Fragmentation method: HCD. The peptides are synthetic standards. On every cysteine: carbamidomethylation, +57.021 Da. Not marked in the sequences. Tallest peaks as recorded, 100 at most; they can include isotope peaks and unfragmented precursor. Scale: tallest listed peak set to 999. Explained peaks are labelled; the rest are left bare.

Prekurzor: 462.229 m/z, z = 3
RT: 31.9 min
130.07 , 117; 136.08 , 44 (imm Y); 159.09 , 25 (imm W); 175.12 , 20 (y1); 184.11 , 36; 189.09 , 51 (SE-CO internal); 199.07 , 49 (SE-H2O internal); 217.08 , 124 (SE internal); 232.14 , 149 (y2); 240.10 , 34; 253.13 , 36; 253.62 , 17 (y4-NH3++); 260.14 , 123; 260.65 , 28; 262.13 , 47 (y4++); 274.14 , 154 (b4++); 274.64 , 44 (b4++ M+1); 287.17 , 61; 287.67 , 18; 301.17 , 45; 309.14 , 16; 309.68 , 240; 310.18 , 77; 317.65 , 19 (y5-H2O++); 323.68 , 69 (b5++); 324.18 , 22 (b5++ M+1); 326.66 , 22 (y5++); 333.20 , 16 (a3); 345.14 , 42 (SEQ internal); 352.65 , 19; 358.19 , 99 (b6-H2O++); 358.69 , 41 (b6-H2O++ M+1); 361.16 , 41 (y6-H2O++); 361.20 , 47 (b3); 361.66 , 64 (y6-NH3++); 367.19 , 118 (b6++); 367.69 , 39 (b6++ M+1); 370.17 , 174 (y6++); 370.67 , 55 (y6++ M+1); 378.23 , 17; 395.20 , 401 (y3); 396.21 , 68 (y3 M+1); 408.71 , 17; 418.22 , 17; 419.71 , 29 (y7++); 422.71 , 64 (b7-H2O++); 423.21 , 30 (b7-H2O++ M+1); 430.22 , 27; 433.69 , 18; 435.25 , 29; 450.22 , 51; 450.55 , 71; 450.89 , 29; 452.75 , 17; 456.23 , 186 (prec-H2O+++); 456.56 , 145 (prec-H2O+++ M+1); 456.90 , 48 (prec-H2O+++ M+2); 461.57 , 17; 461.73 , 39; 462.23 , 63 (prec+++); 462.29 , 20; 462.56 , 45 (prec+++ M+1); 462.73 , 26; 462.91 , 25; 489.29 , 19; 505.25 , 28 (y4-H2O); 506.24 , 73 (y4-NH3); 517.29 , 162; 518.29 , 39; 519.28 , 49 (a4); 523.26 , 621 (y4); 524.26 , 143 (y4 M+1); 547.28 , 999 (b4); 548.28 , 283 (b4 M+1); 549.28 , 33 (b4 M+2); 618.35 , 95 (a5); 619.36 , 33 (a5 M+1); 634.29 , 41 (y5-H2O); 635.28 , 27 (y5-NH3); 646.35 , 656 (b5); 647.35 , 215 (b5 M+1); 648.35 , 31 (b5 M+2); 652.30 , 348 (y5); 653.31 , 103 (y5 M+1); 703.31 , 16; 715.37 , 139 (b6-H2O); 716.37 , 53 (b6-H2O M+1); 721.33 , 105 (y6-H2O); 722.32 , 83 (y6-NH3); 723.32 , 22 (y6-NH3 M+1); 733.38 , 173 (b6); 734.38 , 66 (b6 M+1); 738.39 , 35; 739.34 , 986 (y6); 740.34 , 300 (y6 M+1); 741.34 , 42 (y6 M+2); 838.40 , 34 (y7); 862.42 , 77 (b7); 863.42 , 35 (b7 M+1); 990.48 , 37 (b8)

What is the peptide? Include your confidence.
RGFWVSEQYGR (prob. 0.99)

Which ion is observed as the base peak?
That peak, m/z 547.28, is b4: the first 4 residues (RGFW), charge 1+.

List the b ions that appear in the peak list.
b3, b4, b5, b6, b7 and b8.